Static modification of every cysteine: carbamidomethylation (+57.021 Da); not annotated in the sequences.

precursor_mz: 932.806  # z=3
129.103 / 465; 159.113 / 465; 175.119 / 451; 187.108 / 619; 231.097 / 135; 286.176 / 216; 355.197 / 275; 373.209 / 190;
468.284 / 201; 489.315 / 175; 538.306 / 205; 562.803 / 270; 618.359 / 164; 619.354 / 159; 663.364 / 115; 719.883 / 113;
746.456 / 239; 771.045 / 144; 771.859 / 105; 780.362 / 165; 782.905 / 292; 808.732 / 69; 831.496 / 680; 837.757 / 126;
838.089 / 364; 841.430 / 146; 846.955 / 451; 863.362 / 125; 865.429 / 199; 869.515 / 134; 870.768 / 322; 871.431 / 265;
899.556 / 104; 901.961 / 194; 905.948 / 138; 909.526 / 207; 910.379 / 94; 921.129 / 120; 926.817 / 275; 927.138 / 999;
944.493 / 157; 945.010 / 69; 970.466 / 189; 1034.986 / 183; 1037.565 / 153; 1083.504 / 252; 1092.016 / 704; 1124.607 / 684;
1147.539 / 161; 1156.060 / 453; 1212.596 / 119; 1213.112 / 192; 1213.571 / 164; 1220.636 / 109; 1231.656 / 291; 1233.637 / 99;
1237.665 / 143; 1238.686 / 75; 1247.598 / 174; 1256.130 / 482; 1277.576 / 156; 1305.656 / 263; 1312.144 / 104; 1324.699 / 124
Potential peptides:
  SVVSLKNEEENENSISQYKESVKR (99%)
PTMs: none | Molecular formula: C117H194N34O45 | Calculated monoisotopic mass: 2795.3937 Da | Bonds covered: 20 of 23 | From protein: Small ribosomal subunit protein mS35 (MRPS35, P82673) | Position in protein: 295-318 | Taxon: Homo sapiens | Precursor neutral mass: 2795.396 Da
Fragment assignments: 159.113 = a2 | 175.119 = y1 | 187.108 = b2 | 286.176 = b3 | 355.197 = b4-H2O | 373.209 = b4 | 468.284 = b5-H2O | 489.315 = y4 | 562.803 = y9²⁺ | 618.359 = y5 | 619.354 = y10²⁺ | 719.883 = y12²⁺ | 746.456 = y6 | 771.859 = b14-NH3²⁺ | 780.362 = b14²⁺ | 841.430 = y14²⁺ | 870.768 = y22³⁺ | 871.431 = b16-H2O²⁺ | 905.948 = y15²⁺ | 909.526 = y7 | 926.817 = p-H2O³⁺ | 927.138 = p-NH3³⁺ | 970.466 = y16²⁺ | 1034.986 = y17²⁺ | 1037.565 = y8 | 1083.504 = y18-NH3²⁺ | 1092.016 = y18²⁺ | 1124.607 = y9 | 1147.539 = y19-NH3²⁺ | 1156.060 = y19²⁺ | 1212.596 = y20²⁺ | 1247.598 = b22²⁺ | 1256.130 = y21²⁺ | 1305.656 = y22²⁺ | 1324.699 = y11

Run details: Taxon: Homo sapiens. The sample: strain: HCC1937; material: cells; extract: HLA class I bound peptides (immunoprecipitation); method: Q Exactive. Spectra were acquired by HCD fragmentation.